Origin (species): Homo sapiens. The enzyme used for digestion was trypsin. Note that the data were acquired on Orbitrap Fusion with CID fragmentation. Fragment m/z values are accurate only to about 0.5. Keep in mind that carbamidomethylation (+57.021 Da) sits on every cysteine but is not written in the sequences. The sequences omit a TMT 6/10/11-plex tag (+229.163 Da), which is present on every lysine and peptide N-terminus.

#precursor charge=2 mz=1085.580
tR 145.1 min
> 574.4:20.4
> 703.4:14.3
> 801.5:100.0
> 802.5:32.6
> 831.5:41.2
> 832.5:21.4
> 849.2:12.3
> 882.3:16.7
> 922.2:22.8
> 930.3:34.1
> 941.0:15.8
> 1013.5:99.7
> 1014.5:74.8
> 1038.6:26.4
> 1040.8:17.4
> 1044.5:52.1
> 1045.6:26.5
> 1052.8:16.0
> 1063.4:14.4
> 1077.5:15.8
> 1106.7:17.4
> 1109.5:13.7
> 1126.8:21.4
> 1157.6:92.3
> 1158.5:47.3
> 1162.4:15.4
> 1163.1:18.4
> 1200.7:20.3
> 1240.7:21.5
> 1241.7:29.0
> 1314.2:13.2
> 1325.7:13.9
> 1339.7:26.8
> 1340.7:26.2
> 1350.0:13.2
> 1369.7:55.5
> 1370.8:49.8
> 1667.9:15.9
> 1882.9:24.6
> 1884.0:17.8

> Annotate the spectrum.
801.5 y6 | 1013.5 y8 +PD | 1126.8 y9 +I | 1240.7 y10 +N | 1339.7 y11 +V | 1667.9 y14 +AQE | 574.4 b3 +CLA | 831.5 b5 +QE | 1044.5 b7 +VN | 1157.6 b8 +I | 1369.7 b10 +PD | 1882.9 b14 | 802.5 y6 isotope | 832.5 b5 isotope | 1014.5 y8 isotope | 1045.6 b7 isotope | 1158.5 b8 isotope | 1340.7 y11 isotope | 1370.8 b10 isotope | 1884.0 b14 isotope

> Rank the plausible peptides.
{"CLAQEVNIPDWIVDLR": "99%"}

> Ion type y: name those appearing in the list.
y6, y8, y9, y10, y11 and y14.

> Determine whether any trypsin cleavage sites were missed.
No, none.

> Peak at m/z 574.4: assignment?
m/z 574.4 is b3: the first 3 residues (CLA), charge 1+.

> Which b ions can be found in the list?
b3, b5, b7, b8, b10 and b14.